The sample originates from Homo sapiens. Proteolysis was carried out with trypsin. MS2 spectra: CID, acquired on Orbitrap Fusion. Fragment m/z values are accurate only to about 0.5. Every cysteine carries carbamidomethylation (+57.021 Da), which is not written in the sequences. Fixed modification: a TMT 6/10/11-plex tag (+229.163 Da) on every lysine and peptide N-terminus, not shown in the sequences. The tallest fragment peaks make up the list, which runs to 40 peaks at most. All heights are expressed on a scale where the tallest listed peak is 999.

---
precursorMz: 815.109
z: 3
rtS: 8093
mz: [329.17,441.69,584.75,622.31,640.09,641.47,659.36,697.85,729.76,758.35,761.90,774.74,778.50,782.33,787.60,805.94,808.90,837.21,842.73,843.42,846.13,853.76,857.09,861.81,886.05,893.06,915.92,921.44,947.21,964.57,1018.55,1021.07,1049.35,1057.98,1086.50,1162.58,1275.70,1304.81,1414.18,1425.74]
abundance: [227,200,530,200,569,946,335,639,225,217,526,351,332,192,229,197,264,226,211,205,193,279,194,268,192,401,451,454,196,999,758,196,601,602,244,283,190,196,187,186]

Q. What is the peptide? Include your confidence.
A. AIAHPYSQALIQYVCGLGPR
P(correct): 99%

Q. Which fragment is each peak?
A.
b10++	641.47
b11++	697.85
b17++	1057.98
y9	1049.35
b9++	584.75
b12++	761.90
y8	921.44
b14++	893.06
y6	659.36
y10	1162.58
b18++	1086.50
y3	329.17
y7	758.35
b13++	843.42
b6++	441.69
b4	622.31
y11	1275.70

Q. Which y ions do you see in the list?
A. y3, y6, y7, y8, y9, y10 and y11.

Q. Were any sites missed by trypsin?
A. No site was missed.